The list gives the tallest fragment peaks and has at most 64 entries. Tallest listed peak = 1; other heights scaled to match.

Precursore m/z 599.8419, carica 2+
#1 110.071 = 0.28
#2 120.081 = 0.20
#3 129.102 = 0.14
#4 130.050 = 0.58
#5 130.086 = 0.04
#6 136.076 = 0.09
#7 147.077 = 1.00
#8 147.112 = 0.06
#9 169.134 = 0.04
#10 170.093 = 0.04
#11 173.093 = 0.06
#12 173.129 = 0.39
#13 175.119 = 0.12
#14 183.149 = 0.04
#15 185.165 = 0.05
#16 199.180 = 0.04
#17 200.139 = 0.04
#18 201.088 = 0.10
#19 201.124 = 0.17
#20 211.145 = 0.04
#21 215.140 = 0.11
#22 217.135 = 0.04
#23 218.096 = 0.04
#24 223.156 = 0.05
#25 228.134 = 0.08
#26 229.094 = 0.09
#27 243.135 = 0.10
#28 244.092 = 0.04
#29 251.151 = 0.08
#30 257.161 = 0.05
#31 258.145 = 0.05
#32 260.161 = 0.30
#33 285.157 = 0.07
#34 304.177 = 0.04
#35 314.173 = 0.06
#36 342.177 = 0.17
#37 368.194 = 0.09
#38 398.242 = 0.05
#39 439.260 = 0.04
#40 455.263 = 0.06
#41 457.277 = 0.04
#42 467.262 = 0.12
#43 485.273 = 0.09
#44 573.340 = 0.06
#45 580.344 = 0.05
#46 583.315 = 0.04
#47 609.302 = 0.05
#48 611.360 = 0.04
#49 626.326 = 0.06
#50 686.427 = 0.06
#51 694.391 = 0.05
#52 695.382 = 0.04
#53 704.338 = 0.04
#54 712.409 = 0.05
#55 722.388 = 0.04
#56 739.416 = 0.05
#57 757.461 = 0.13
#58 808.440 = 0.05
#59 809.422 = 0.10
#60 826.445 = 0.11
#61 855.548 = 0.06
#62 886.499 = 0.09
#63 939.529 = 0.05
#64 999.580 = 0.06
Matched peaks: 147.08 y1 +Q | 260.16 y2 +I | 201.12 b2 +TV | 258.15 b3 +G | 485.27 b6 +AGV | 826.45 b9 +INN | 939.53 b10 +I | 130.05 y1-NH3 | 243.14 y2-NH3 | 368.19 b5-H2O | 467.26 b6-H2O | 580.34 b7-H2O | 694.39 b8-H2O | 808.44 b9-H2O | 809.42 b9-NH3 | 173.13 a2 | 457.28 a6 | 200.14 int. IN-CO | 228.13 int. IN | 229.09 int. NN | 285.16 int. VGAG | 342.18 int. INN | 455.26 int. INNI
Peptide candidates:
  TVGAGVINNIIQ	99%
PTMs: none
Theoretical neutral mass: 1197.6717 Da
Error: -2.1 ppm
Matched intensity: 58%
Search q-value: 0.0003
Stretches of unproven order: T1-V2, A4-V6, I7-N9

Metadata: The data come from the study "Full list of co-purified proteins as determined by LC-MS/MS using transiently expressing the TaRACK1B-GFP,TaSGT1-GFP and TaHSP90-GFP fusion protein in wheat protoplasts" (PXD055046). The material is from Triticum aestivum. Recorded for this sample: material: protoplasts; genotype: transient expression of TaSGT1-GFP; treatment: bait TaSGT1-GFP; time: 16 h after transfection; extract: immunoprecipitation eluate. The protease used was trypsin. The spectra were recorded with HCD fragmentation.